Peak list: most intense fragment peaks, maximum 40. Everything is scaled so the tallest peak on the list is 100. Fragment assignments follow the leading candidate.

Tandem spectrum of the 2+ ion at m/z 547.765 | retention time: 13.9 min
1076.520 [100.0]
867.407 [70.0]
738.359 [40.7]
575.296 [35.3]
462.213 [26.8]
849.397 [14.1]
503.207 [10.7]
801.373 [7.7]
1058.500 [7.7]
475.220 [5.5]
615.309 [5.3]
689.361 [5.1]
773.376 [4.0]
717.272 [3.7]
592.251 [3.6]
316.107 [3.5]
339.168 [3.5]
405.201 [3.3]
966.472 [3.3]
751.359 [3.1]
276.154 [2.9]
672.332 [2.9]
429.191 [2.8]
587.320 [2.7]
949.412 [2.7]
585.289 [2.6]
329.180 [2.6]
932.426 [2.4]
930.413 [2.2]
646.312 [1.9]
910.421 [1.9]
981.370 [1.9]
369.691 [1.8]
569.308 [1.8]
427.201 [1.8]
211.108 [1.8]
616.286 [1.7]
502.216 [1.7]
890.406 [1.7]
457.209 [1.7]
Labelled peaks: y2 +EK = 276.15, y3 +E = 405.20, y4 +G = 462.21, y5 +L = 575.30, y6 +Y = 738.36, y6^2 = 369.69, y7 +E = 867.41, y8 +V = 966.47, y7-H2O = 849.40, y8-NH3^2 = 475.22, b2-NH3 = 211.11, b3-H2O = 339.17, b4-NH3 = 503.21, b5-H2O = 615.31, b5-NH3 = 616.29, b6-H2O = 672.33, b7-H2O = 801.37, b8-H2O = 930.41, a3 = 329.18
Putative peptide: QVEYLGEEK
Match confidence: 99%
Mods: none
Share of listed intensity explained: 60%
Backbone bonds with an ion: 7 of 8
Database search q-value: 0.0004
Taxon: Periconia digitata
Observed mass: 1093.515 Da
Order not shown by the fragments: E8-K9

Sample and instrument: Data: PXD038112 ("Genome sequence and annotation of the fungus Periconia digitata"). This sample is of Periconia digitata origin. Conditions of this sample: strain: Y3 (CNCM I-4278); material: mycelium. Cleavage enzyme: trypsin. MS instrument: timsTOF Pro.